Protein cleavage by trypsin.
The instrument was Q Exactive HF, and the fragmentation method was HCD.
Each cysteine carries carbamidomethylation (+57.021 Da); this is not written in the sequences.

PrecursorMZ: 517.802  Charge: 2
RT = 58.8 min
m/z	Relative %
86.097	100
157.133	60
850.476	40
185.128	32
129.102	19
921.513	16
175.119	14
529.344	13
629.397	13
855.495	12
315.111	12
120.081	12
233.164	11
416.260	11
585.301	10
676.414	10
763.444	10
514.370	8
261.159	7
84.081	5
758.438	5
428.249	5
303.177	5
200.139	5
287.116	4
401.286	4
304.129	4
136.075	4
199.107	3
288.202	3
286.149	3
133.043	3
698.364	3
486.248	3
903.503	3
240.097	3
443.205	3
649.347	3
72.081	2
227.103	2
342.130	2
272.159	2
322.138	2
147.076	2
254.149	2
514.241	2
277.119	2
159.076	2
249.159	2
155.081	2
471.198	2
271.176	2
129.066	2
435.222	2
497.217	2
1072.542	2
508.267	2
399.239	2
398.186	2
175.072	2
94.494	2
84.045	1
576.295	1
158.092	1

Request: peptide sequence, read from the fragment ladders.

At charge 2+, a precursor m/z of 517.802 gives a neutral mass of 1033.589 Da.

Here is the y series, read from the C-terminus and starting from water plus a proton (19.018):
y1 175.119: +156.101 = R
y2 303.177: +128.058 = Q
y3 416.260: +113.083 = L/I
y4 529.344: +113.084 = L/I
y5 676.414: +147.070 = F
y6 763.444: +87.030 = S
y7 850.476: +87.032 = S
y8 921.513: +71.037 = A
Final y -> MH+: 113.08 = L/I

Take a proton (1.007) as the start and read the b series from the N-terminus:
b2 185.128: +184.121 = tentatively A + L/I, order unknown
b3 272.159: +87.031 = S

Matched peptide: IASSFLLQR. Calculated mass: 1033.592 Da. The ladders do not distinguish L from I.

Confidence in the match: firm, 99%
Identified fragments: [(86.097, "immonium L/I"), (157.133, "a2"), (850.476, "y7"), (185.128, "b2"), (921.513, "y8"), (175.119, "y1"), (529.344, "y4"), (120.081, "immonium F"), (233.164, "int. FL-CO"), (416.260, "y3"), (676.414, "y5"), (763.444, "y6"), (261.159, "int. FL"), (303.177, "y2"), (304.129, "int. SSF-H2O"), (286.149, "y2-NH3"), (903.503, "y8-H2O"), (272.159, "b3"), (322.138, "int. SSF"), (147.076, "int. SS-CO"), (254.149, "b3-H2O"), (159.076, "int. AS"), (435.222, "int. SSFL"), (175.072, "int. SS"), (84.045, "immonium Q-NH3"), (158.092, "y1-NH3")]